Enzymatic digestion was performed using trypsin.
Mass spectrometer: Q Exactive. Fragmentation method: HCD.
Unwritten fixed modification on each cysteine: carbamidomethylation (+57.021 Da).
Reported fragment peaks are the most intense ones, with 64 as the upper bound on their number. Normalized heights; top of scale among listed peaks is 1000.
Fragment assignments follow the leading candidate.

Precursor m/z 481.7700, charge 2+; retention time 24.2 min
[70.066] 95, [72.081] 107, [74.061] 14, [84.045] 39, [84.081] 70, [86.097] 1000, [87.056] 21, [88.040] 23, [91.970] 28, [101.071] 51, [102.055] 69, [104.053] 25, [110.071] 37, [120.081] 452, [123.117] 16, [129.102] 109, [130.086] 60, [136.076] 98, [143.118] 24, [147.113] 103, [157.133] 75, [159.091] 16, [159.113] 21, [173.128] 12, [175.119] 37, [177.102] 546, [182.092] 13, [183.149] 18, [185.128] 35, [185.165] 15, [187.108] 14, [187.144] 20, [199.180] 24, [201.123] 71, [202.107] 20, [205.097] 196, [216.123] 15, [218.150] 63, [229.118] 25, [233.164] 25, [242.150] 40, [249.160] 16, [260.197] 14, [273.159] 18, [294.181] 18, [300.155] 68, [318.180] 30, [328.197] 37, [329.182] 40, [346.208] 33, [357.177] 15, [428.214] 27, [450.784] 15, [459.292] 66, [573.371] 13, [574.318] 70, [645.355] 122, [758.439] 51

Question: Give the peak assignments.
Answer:
y1 +K: 147.113
y2 +A: 218.150
y3 +Q: 346.208
y4 +L: 459.292
y5 +D: 574.318
y6 +A: 645.355
y7 +L: 758.439
b2 +GF: 205.097
b3 +L: 318.180
y1-H2O: 129.102
y1-NH3: 130.086
y2-NH3: 201.123
y3-H2O: 328.197
y3-NH3: 329.182
a2: 177.102
internal LA-CO: 157.133
internal LA: 185.128
internal DL: 229.118
internal LQ: 242.150
internal LAD: 300.155
internal DLQ: 357.177
internal ADLQ: 428.214
Q-NH3 immonium: 84.045
K-NH3 immonium: 84.081
L/I immonium: 86.097
D immonium: 88.040
Q immonium: 101.071
F immonium: 120.081

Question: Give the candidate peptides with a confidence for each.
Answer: GFLADLQAK
How sure: 99%

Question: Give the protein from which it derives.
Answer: 2,3-bisphosphoglycerate-independent phosphoglycerate mutase (gpmI, A0AAX1QMY7, Faecalibacterium prausnitzii), residues 163 to 171.

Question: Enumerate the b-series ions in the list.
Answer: b2 and b3.